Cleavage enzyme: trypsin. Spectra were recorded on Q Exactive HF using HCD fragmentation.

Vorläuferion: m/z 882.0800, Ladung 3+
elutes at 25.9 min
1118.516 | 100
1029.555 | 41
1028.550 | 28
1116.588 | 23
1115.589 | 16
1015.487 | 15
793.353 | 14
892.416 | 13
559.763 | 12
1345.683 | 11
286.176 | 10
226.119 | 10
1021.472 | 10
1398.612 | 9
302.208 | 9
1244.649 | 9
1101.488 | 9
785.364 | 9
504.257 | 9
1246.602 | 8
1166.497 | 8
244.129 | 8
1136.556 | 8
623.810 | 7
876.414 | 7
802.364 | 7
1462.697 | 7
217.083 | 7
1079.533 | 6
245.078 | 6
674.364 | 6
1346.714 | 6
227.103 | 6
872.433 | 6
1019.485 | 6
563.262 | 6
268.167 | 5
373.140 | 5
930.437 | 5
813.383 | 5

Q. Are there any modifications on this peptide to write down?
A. The answer is no.

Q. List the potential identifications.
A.
* DEQNKGLSFYTDKPEVTEEQMR, 99%

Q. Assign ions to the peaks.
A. y(4) (563.262); y(6) (793.353); y(7) (892.416); y(8) (1021.472); y(9) (1118.516); y(9)^2 (559.763); y(10) (1246.602); y(10)^2 (623.810); y(12) (1462.697); y(13)^2 (813.383); y(15)^2 (930.437); y(17)^2 (1015.487); y(18)^2 (1079.533); y(19)^2 (1136.556); b(2) (245.078); b(3) (373.140); b(9) (1019.485); b(12) (1398.612); y(9)-17 (1101.488); a(2) (217.083); parent-17^3 (876.414); int PE (227.103); int DK (244.129)

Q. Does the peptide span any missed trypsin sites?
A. After K5; 1 in total.

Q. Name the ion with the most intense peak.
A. m/z 1118.516 is labelled y(9), which refers to the last 9 residues (PEVTEEQMR), charge 1+.

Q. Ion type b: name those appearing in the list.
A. b2, b3, b9 and b12.